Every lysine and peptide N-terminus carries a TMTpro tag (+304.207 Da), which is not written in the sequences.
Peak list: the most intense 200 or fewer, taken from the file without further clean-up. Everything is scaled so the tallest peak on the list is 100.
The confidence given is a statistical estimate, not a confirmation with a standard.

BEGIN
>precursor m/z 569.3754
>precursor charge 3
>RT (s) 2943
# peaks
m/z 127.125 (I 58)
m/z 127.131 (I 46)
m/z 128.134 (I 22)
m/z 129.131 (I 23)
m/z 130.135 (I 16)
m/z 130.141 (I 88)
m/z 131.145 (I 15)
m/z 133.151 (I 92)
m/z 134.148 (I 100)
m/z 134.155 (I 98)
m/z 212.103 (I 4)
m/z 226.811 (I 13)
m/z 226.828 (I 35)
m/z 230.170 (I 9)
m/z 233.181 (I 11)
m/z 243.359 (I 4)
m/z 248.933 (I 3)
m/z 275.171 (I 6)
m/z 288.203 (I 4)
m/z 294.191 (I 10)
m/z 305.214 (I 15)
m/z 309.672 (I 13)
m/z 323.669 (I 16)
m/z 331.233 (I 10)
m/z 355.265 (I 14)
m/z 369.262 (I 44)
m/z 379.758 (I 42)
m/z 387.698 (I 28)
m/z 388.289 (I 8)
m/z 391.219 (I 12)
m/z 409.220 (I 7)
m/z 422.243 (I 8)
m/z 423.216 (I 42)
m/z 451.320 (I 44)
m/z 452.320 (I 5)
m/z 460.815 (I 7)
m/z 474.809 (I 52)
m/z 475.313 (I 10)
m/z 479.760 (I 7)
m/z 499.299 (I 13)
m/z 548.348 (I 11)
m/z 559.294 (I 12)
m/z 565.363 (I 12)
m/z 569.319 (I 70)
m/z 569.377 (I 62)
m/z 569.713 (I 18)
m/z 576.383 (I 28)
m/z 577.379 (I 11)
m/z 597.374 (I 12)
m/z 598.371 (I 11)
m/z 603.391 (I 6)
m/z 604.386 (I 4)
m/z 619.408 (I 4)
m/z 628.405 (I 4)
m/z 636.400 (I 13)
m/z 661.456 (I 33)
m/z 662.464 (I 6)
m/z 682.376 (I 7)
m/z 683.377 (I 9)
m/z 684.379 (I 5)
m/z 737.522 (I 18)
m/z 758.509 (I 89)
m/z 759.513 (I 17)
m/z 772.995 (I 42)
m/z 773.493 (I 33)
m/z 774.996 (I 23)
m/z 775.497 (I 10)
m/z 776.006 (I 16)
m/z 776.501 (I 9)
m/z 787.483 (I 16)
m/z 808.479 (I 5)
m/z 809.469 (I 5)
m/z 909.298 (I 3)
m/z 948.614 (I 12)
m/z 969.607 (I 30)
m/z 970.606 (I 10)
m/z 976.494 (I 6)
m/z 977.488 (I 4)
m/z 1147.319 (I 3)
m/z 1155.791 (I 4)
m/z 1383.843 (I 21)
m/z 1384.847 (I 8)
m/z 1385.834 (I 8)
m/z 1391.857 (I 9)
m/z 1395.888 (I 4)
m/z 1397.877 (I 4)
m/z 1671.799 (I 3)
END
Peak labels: y1+ +K (451.320) | y3+ +PI (661.456) | y3++ (331.233) | y4+ +P (758.509) | y4++ (379.758) | y6+ +PN (969.607) | b1+ +K (737.522) | b1++ (369.262) | b3+ +PN (948.614) | b3++ (474.809) | b6++ +PPI (628.405) | p+++ (569.377) | PN internal (212.103) | NPPI internal (422.243) | intact tag (305.214) | reporter (127.125) | reporter (127.131) | reporter (128.134) | reporter (129.131) | reporter (130.135) | reporter (130.141) | reporter (131.145) | reporter (133.151) | reporter (134.148) | reporter (134.155) | y1+ isotope (452.320) | b3++ isotope (475.313) | p+++ isotope (569.713) | y3+ isotope (662.464) | y4+ isotope (759.513) | y6+ isotope (970.606)
Possible identities:
- KPNPPIK [95%]
Modified residues: only the fixed ones
Precursor mass error: -1.7 ppm
Share of listed intensity explained: 60%
Bonds covered: 4 of 6
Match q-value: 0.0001
Order not fixed by the main ion series: P2-N3, P5-I6

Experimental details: Protein cleavage by trypsin. The spectra were recorded on Orbitrap Fusion Lumos.